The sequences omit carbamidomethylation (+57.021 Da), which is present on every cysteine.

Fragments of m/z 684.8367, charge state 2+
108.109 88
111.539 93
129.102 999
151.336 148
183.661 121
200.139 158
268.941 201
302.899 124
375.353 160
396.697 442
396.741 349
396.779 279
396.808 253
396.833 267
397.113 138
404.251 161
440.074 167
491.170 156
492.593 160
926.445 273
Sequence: AKNETEYEKEK, 90%
Mods: none
Chemical formula: C58H93N15O23
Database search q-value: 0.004
Protein: Lysine--tRNA ligase (lysS, A0AAE6IV12)
Peak assignments:
108.109 88 n/a
111.539 93 n/a
129.102 999 y1-18
151.336 148 n/a
183.661 121 n/a
200.139 158 b2
268.941 201 n/a
302.899 124 n/a
375.353 160 n/a
396.697 442 n/a
396.741 349 n/a
396.779 279 n/a
396.808 253 n/a
396.833 267 n/a
397.113 138 n/a
404.251 161 y3
440.074 167 n/a
491.170 156 n/a
492.593 160 n/a
926.445 273 y7

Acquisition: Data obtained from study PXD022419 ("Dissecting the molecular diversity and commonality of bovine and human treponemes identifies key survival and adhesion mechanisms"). Experimental condition: organism: Treponema phagedenis; material: cell pellet. Proteins were digested with trypsin. Instrument of acquisition: Q Exactive.